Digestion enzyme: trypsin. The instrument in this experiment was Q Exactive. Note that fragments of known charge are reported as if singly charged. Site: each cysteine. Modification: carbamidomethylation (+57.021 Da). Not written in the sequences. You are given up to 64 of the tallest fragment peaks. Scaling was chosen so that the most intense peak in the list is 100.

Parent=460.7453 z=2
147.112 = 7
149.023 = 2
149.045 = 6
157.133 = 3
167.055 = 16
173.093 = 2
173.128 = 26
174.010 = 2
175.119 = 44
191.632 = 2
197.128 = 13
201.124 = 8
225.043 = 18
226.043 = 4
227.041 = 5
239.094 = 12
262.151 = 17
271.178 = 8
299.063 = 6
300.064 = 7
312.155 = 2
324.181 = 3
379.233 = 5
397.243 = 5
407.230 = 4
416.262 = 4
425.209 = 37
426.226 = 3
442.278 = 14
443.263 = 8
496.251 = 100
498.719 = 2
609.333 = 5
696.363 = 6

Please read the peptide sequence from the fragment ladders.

Since the precursor at m/z 460.7453 has charge 2+, its neutral mass is 919.476 Da.

y series, read from the C-terminus, beginning at water plus a proton (19.018):
y1 175.119: +156.101 = R
y2 262.151: +87.032 = S
y3 425.209: +163.058 = Y
y4 496.251: +71.042 = A
y5 609.333: +113.082 = L/I
y6 696.363: +87.030 = S
From the final y ion to the full peptide (MH+): 224.12 = a gap, left open

The steps fix (224.12 Da)SLAYSR, where a mass stands for residues that they leave open. Any L could be I.

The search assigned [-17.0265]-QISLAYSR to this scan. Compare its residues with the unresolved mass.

The gap of 224.12 is [-17.0265]-QI, calculated 224.116.
The whole peptide comes to 919.476 Da, against 919.476 measured.

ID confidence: confident
Fragment annotation: y4 (496.251) | y1 (175.119) | y3 (425.209) | internal IS-CO (173.128) | y2 (262.151) | a2 (197.128) | internal IS (201.124) | y6 (696.363) | y5 (609.333) | b4-H2O (407.230) | b3 (312.155)